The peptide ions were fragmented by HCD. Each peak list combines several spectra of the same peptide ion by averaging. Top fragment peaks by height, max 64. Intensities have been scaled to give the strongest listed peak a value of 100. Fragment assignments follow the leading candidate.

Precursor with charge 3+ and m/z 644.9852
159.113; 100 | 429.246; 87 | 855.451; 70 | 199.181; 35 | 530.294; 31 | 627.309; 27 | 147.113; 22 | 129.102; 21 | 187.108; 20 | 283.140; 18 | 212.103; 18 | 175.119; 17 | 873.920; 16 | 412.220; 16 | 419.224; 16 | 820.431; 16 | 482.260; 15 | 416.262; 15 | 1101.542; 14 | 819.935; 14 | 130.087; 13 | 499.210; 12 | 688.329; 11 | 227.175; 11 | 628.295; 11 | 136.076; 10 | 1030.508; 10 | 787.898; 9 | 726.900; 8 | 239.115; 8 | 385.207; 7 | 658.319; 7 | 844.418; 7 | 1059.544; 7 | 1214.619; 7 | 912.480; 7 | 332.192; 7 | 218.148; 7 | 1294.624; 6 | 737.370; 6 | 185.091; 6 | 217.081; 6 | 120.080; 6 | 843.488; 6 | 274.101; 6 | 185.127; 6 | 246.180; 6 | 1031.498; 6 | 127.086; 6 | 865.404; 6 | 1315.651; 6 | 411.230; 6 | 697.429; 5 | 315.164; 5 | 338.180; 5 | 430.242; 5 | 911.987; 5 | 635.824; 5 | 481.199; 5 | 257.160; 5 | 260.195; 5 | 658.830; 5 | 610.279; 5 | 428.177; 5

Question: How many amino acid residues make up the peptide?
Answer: 19 residues long.

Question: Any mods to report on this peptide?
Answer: No, none to report.

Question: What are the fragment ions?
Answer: 147.113: y1, 332.192: y3, 419.224: y4, 688.329: y7, 844.418: y8, 1030.508: y9, 1101.542: y10, 1214.619: y11, 1315.651: y12, 737.370: y14^2, 787.898: y15^2, 873.920: y17^2, 187.108: b2, 129.102: y1-H2O, 130.087: y1-NH3, 257.160: y2-H2O, 315.164: y3-NH3, 865.404: y17-NH3^2, 159.113: a2, 274.101: int. GDT, 1031.498: y9 iso1

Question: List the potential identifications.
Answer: SVGDTSATLAWRPGDSGQK, probability 99%

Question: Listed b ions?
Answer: b2.